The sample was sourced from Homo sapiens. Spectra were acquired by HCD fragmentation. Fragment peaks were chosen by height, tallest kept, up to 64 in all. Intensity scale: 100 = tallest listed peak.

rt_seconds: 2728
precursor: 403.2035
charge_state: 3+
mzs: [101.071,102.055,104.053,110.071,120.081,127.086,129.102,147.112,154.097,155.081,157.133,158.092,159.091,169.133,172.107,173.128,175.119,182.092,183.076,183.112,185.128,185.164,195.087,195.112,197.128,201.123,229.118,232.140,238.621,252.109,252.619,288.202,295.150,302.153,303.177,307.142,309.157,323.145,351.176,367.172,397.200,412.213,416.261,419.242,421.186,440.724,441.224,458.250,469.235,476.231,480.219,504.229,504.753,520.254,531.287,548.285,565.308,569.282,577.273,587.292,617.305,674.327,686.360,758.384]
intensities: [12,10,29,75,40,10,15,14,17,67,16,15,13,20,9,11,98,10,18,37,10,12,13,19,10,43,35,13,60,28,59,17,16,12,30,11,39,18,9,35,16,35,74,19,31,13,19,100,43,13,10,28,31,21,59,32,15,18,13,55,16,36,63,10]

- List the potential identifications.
  QAAGGHVEPWR
Match probability: 0.99
Other possibilities: none found

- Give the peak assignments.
  175.119: y1; 458.250: y3; 587.292: y4; 686.360: y5; 412.213: y6^2+; 440.724: y7^2+; 469.235: y8^2+; 504.753: y9^2+; 158.092: y1-NH3; 441.224: y3-NH3; 569.282: y4-H2O; 182.092: b2-H2O; 183.076: b2-NH3; 367.172: b5-H2O; 504.229: b6-H2O; 252.619: b6-H2O^2+; 302.153: b7-H2O^2+; 101.071: a1; 172.107: a2; 397.200: precursor-H2O^3+; 195.087: internal GH; 201.123: internal VE-CO; 229.118: internal VE; 252.109: internal GGH; 323.145: internal AGGH; 351.176: internal GGHV; 102.055: imm(E); 110.071: imm(H); 159.091: imm(W)

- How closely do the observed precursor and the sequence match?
  The computed m/z is 403.2037; the error is therefore -0.6 ppm.

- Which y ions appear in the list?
  y1, y3, y4, y5, y6, y7, y8 and y9.